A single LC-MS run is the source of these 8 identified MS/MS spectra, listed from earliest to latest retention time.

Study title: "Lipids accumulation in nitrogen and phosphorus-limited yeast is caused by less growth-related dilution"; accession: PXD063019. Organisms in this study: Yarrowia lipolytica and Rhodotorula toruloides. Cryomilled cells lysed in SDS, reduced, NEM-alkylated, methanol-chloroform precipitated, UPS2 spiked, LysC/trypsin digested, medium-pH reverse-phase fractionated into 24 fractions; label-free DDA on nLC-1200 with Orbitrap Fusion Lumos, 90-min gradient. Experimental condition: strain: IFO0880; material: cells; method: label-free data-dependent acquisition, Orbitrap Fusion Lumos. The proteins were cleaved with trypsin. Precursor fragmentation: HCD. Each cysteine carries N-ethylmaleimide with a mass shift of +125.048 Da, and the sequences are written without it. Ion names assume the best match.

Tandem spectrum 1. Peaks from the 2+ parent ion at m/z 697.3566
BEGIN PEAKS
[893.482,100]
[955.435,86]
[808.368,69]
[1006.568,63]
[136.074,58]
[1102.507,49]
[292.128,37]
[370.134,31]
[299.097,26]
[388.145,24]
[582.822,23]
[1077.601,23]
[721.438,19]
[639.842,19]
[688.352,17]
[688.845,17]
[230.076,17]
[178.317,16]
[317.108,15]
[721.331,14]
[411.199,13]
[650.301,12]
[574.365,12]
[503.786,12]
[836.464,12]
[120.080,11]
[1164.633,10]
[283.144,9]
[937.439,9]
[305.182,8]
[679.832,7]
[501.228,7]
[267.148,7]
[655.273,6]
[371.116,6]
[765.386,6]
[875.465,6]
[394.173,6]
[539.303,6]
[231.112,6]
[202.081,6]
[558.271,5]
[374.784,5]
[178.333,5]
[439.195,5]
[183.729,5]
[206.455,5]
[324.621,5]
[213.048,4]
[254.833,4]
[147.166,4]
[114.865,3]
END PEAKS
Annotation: 574.365 is y5; 721.438 is y6 +F; 836.464 is y7 +D; 893.482 is y8 +G; 1006.568 is y9 +L; 503.786 is y9++; 1077.601 is y10 +A; 539.303 is y10++; 1164.633 is y11 +S; 582.822 is y11++; 639.842 is y12++ +N; 230.076 is b2 +DN; 317.108 is b3 +S; 388.145 is b4 +A; 501.228 is b5 +L; 875.465 is y8-H2O; 213.048 is b2-NH3; 299.097 is b3-H2O; 370.134 is b4-H2O; 371.116 is b4-NH3; 655.273 is b7-H2O; 202.081 is a2; 688.352 is precursor-H2O++; 688.845 is precursor-NH3++; 120.080 is imm. F
Suggested sequence: DNSALGDFSALRK (99%)
Likely interfering peptide: AGYFFSATEDGTK (2+, m/z 697.32): 292.128 is b3; 305.182 is y3; 439.195 is b4; 650.301 is y6; 721.331 is y7; 808.368 is y8; 955.435 is y9; 1102.507 is y10

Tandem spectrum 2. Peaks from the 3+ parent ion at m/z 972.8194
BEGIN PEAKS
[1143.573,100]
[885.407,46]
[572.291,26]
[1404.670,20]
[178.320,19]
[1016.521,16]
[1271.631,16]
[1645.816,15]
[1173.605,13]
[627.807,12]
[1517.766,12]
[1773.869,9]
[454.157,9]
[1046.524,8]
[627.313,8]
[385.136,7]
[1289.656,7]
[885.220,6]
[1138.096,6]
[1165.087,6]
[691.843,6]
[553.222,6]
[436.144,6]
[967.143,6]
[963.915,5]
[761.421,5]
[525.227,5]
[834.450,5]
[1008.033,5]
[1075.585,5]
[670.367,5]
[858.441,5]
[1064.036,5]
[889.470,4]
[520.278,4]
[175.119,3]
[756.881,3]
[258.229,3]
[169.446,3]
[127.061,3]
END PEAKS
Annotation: 175.119 is y1 +R; 670.367 is y6; 858.441 is y8 +ST; 1046.524 is y10 +ST; 1143.573 is y11 +P; 572.291 is y11++; 1271.631 is y12 +Q; 756.881 is y14++ +LQ; 1016.521 is y19++; 1138.096 is y21++ +SR; 1173.605 is y22++ +A; 385.136 is b4; 885.407 is b9; 1289.656 is b13; 1404.670 is b14 +D; 1517.766 is b15 +L; 1645.816 is b16 +Q; 1773.869 is b17 +Q; 627.313 is y12-H2O++; 627.807 is y12-NH3++; 691.843 is y13-NH3++; 1165.087 is y22-NH3++; 454.157 is b5-H2O; 553.222 is b6-H2O; 967.143 is precursor-NH3+++; 520.278 is int. PPPLD
Suggested sequence: (pyro)-QDGTSVASRPPPLDLQQPSTSTSHLSAR (90%)

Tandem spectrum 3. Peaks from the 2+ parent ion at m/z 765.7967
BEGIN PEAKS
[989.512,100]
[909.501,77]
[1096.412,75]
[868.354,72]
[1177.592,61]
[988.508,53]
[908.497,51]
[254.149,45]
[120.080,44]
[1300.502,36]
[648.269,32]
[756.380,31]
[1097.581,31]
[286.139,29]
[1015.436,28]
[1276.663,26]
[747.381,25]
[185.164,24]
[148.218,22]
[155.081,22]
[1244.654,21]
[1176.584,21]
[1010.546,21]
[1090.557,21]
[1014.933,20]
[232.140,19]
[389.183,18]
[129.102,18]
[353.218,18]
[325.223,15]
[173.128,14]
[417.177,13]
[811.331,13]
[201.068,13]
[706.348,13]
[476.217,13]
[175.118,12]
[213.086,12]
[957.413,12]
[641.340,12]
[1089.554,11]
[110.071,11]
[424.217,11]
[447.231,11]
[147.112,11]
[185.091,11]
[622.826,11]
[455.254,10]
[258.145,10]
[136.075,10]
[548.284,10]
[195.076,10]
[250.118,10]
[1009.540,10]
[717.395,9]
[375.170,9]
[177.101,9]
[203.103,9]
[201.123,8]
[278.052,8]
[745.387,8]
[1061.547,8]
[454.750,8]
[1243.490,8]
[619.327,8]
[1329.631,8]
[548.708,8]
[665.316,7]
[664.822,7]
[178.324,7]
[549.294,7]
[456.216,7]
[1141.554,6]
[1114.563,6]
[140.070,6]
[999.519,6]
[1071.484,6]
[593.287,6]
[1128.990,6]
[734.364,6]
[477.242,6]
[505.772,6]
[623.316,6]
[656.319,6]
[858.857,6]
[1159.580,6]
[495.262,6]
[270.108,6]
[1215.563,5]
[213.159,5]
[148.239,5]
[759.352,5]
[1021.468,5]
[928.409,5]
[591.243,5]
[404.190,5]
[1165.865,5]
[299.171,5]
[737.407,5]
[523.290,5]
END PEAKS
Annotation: 147.112 is y1 +K; 375.170 is y2 +C; 476.217 is y3 +T; 591.243 is y4 +D; 648.269 is y5 +G; 811.331 is y6 +Y; 868.354 is y7 +G; 1096.412 is y8 +C; 548.708 is y8++; 1243.490 is y9 +F; 1300.502 is y10 +G; 129.102 is y1-H2O; 213.086 is b2-H2O; 270.108 is b3-H2O; 417.177 is b4-H2O; 203.103 is a2; 120.080 is imm. F; 136.075 is imm. Y
Suggested sequence: ETGFCGYGDTCK (99%)

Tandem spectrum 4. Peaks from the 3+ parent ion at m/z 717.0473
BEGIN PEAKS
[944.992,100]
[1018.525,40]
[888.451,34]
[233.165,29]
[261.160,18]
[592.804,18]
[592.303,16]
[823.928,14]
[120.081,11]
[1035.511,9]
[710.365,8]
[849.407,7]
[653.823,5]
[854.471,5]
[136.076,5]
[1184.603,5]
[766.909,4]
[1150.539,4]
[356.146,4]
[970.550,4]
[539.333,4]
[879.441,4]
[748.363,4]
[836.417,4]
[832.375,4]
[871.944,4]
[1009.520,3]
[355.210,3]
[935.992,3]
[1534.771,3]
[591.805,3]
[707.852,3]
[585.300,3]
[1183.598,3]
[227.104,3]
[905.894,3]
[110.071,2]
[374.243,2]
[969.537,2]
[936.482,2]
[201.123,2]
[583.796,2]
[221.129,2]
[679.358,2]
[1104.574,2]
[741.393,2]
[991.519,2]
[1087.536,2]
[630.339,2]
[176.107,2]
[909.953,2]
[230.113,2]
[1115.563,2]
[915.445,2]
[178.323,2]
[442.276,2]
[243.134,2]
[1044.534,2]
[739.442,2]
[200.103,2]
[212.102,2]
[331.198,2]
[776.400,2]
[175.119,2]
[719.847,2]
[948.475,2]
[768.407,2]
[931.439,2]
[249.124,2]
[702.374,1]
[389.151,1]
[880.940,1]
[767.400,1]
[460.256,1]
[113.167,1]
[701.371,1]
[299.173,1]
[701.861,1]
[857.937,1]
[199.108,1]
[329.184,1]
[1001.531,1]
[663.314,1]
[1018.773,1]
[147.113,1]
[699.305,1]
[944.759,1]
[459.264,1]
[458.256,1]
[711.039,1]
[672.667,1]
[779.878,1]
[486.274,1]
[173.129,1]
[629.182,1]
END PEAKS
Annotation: 147.113 is y1 +K; 355.210 is y3 +HA; 585.300 is y5 +TE; 748.363 is y6 +Y; 849.407 is y7 +T; 948.475 is y8 +V; 1035.511 is y9 +S; 1150.539 is y10 +D; 653.823 is y11++ +R; 710.365 is y12++ +I; 766.909 is y13++ +I; 823.928 is y14++ +N; 888.451 is y15++ +E; 944.992 is y16++ +L; 1018.525 is y17++ +F; 679.358 is y17+++; 261.160 is b2 +IF; 374.243 is b3 +L; 201.123 is y2-NH3; 879.441 is y15-H2O++; 935.992 is y16-H2O++; 936.482 is y16-NH3++; 1009.520 is y17-H2O++; 233.165 is a2; 711.039 is precursor-H2O+++; 243.134 is int. LE; 110.071 is imm. H; 120.081 is imm. F; 136.076 is imm. Y
Suggested sequence: IFLENIIRDSVTYTEHAK (99%)

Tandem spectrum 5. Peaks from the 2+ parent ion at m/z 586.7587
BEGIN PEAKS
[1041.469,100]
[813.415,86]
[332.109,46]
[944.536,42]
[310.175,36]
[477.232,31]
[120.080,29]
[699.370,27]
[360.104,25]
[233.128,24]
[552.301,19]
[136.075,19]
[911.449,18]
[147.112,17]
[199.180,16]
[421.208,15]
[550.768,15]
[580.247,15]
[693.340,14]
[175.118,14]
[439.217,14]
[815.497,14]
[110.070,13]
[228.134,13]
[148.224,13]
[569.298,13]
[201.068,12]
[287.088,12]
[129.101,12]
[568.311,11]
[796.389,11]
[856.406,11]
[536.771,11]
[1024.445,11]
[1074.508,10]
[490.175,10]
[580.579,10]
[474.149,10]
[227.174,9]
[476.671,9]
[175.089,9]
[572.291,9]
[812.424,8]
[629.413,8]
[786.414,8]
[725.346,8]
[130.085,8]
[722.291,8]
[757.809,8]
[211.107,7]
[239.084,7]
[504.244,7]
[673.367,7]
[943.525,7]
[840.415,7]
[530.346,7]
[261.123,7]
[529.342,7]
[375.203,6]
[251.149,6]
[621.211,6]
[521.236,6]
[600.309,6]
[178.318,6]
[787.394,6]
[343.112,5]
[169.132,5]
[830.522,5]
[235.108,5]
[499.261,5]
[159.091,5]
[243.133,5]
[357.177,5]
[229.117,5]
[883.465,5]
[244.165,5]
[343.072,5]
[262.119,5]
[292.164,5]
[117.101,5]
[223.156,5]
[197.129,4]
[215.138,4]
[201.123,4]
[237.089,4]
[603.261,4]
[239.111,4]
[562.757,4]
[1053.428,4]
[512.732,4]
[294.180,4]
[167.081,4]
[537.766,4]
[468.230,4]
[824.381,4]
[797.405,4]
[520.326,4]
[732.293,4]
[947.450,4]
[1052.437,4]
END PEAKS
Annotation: 147.112 is y1 +K; 310.175 is y2 +Y; 439.217 is y3 +E; 552.301 is y4 +L; 699.370 is y5 +F; 813.415 is y6 +N; 1041.469 is y7 +C; 521.236 is y7++; 360.104 is b2 +MC; 474.149 is b3 +N; 621.211 is b4 +F; 129.101 is y1-H2O; 130.085 is y1-NH3; 292.164 is y2-H2O; 421.208 is y3-H2O; 796.389 is y6-NH3; 1024.445 is y7-NH3; 332.109 is a2; 215.138 is int. LE-CO; 243.133 is int. LE; 262.119 is int. NF; 375.203 is int. NFL; 490.175 is int. CNF; 504.244 is int. NFLE; 603.261 is int. CNFL; 120.080 is imm. F; 136.075 is imm. Y
Suggested sequence: MCNFLEYK (99%)

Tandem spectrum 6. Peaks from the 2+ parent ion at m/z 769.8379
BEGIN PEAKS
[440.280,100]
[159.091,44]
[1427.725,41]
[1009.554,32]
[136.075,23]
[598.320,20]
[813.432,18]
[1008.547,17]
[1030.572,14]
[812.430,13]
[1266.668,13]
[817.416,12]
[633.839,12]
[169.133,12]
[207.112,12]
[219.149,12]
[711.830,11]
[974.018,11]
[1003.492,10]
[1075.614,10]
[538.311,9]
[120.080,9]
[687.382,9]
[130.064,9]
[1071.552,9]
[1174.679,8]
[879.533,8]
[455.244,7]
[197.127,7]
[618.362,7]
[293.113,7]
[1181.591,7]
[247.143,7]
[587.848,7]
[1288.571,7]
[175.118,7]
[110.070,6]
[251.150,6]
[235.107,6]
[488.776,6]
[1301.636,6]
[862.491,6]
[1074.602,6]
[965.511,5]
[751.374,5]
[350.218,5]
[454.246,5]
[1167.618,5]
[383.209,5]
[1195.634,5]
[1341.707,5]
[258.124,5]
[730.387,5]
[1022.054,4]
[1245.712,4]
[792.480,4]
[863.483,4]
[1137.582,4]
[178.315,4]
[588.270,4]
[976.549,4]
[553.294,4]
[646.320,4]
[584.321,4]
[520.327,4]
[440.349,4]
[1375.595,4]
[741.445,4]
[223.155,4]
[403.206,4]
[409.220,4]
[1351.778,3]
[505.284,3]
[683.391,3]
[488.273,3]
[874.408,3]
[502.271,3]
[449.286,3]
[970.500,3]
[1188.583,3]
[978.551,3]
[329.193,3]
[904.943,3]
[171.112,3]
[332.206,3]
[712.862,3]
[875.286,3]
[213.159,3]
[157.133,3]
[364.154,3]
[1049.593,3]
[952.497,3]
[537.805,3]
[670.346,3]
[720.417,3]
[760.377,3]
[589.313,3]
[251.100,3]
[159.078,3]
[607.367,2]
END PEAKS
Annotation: 175.118 is y1 +R; 403.206 is y4 +NGG; 502.271 is y5 +V; 730.387 is y7 +DL; 817.416 is y8 +S; 1003.492 is y9 +W; 1288.571 is y11 +GC; 1375.595 is y12 +S; 251.100 is b2 +YS; 598.320 is y6-NH3; 136.075 is imm. Y; 159.091 is imm. W
Suggested sequence: YSGCWSDLVNGGR (99%)

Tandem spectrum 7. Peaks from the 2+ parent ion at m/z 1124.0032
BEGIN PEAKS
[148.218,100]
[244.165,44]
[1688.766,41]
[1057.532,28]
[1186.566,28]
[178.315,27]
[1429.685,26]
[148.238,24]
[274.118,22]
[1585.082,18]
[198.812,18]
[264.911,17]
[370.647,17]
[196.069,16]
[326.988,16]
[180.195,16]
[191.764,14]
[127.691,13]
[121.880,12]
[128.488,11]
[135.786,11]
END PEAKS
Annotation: 244.165 is y2 +PK; 1057.532 is y10; 1186.566 is y11 +E; 1429.685 is y13 +GW; 1688.766 is y16 +SGD; 274.118 is b2 +SW
Suggested sequence: SWEGVSGDGWEGWDAEAALPK (90%)

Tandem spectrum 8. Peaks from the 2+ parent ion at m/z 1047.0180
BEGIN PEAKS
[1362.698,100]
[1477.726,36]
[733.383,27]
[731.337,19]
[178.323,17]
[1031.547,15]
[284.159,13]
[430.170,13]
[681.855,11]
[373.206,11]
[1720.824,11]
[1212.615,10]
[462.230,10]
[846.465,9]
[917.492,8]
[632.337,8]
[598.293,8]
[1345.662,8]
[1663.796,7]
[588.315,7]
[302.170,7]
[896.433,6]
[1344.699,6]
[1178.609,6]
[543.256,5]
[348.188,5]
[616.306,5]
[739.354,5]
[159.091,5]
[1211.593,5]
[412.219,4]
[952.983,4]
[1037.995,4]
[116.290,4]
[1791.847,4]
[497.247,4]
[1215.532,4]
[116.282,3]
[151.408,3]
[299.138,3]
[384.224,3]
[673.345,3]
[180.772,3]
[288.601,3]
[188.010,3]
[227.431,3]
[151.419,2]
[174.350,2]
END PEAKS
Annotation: 348.188 is y4; 462.230 is y5 +N; 632.337 is y7 +GL; 733.383 is y8 +T; 846.465 is y9 +I; 917.492 is y10 +A; 1031.547 is y11 +N; 1178.609 is y12 +F; 1362.698 is y14 +PS; 681.855 is y14++; 1477.726 is y15 +D; 739.354 is y15++; 1663.796 is y16 +W; 1720.824 is y17 +G; 1791.847 is y18 +A; 896.433 is y18++; 952.983 is y19++ +I; 302.170 is b3 +TSI; 373.206 is b4 +A; 616.306 is b6 +GW; 731.337 is b7 +D; 1344.699 is y14-H2O; 1345.662 is y14-NH3; 673.345 is y14-NH3++; 284.159 is b3-H2O; 412.219 is b5-H2O; 598.293 is b6-H2O; 588.315 is a6; 1037.995 is precursor-H2O++; 430.170 is int. AGWD; 159.091 is imm. W
Suggested sequence: TSIAGWDPSFNAITGLNGSGK (99%)